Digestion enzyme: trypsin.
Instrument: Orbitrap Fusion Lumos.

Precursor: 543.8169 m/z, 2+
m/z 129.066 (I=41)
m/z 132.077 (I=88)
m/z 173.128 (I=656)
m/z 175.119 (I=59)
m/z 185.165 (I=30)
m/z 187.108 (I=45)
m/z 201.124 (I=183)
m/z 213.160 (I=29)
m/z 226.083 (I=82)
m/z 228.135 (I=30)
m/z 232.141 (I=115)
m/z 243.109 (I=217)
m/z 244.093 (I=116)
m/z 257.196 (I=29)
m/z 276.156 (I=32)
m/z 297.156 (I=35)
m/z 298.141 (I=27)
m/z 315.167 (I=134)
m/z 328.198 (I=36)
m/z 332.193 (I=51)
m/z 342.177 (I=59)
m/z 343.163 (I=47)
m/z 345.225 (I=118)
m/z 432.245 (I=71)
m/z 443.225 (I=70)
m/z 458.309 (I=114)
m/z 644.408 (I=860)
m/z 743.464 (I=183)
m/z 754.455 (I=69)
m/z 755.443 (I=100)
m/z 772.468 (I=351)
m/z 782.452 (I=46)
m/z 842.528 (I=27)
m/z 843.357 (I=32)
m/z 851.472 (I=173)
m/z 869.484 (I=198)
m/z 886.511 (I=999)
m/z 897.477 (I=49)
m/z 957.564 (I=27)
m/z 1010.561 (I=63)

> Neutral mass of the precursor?
(m/z − 1.00728) × 2 = 1085.619 Da.

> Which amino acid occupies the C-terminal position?
R = arginine.

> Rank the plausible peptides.
SINQVSLLGR (0.99)

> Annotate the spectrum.
173.128 [a2], 175.119 [y1], 187.108 [int VS], 201.124 [b2], 228.135 [int IN], 232.141 [y2], 243.109 [int NQ], 297.156 [b3-H2O], 298.141 [b3-NH3], 315.167 [b3], 328.198 [y3-NH3], 342.177 [int NQV], 345.225 [y3], 443.225 [b4], 458.309 [y4], 644.408 [y6], 754.455 [y7-H2O], 755.443 [y7-NH3], 772.468 [y7], 869.484 [y8-NH3], 886.511 [y8]
Looks chimeric with: GADVVVLGVEK (2+, m/z 543.31): 129.066 [b2], 244.093 [b3], 276.156 [y2], 343.163 [b4], 432.245 [y4], 743.464 [y7], 957.564 [y9]